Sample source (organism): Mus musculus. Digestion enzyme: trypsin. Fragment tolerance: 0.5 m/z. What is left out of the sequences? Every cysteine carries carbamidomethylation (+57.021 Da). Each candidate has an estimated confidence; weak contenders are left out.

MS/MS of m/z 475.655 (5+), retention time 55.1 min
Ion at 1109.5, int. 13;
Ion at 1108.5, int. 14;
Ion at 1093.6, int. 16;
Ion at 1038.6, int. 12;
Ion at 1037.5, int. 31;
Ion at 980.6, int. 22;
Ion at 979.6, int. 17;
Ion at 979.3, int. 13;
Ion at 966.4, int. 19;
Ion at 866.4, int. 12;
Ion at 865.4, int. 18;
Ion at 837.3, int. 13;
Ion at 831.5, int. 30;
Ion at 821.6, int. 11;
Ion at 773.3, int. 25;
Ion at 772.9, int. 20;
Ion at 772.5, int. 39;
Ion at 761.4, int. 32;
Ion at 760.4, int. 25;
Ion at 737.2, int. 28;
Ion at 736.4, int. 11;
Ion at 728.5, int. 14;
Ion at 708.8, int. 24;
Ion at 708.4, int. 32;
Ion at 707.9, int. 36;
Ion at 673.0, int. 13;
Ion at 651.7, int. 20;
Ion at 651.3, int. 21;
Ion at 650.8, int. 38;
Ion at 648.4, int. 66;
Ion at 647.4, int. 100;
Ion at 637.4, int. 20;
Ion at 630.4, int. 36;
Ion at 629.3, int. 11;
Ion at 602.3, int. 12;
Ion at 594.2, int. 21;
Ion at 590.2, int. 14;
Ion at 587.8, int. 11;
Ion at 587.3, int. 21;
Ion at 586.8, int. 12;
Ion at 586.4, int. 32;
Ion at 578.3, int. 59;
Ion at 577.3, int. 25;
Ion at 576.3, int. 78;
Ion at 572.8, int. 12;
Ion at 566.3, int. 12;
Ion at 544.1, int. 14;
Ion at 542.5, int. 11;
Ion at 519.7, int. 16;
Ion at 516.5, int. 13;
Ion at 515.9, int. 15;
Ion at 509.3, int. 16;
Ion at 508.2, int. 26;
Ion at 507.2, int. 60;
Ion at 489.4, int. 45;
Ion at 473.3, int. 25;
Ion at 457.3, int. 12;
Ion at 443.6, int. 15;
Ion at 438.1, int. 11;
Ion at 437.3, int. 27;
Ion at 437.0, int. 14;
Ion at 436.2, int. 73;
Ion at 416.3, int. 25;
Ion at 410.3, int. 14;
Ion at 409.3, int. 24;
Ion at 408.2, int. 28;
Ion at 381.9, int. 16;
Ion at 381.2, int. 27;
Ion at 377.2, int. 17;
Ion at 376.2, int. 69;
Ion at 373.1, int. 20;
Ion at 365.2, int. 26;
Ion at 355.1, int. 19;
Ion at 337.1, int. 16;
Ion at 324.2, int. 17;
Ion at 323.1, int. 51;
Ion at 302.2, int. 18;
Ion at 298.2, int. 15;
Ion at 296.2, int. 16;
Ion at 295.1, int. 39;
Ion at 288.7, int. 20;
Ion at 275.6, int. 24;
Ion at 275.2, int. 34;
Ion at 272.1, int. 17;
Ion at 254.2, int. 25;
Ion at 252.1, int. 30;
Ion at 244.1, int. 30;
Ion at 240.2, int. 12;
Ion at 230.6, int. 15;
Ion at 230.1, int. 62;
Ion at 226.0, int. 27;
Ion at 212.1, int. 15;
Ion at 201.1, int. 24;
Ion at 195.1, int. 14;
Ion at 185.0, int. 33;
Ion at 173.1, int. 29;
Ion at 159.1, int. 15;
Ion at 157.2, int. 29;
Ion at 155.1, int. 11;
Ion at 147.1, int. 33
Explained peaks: {"y1": 147.1, "y2": 275.2, "y3": 376.2, "y4": 489.4, "y5": 576.3, "y6": 647.4, "y7": 760.4, "y8": 831.5, "y11++": 602.3, "b4": 323.1, "b5": 436.2, "b6": 507.2, "b6++": 254.2, "b7": 578.3, "b10++": 473.3, "b12++": 586.4, "b13++": 650.8, "b14++": 707.9, "a5": 408.2, "b9++ or y8++": 416.3, "y6-H2O or b19+++": 629.3, "b15++ or y14++": 772.5, "y3 13C": 377.2, "b6 13C": 508.2, "y5 13C": 577.3}
Best candidate: AGGHIAAPRNPEENEAIASITKK [0.99]
Molecular formula: C101H168N32O34
Explained intensity: 40%
Bonds covered: 16 of 22
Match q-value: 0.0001
Protein: Pulmonary surfactant-associated protein A (Sftpa1, P35242)
Taxon: Mus musculus
Measured neutral mass: 2373.239 Da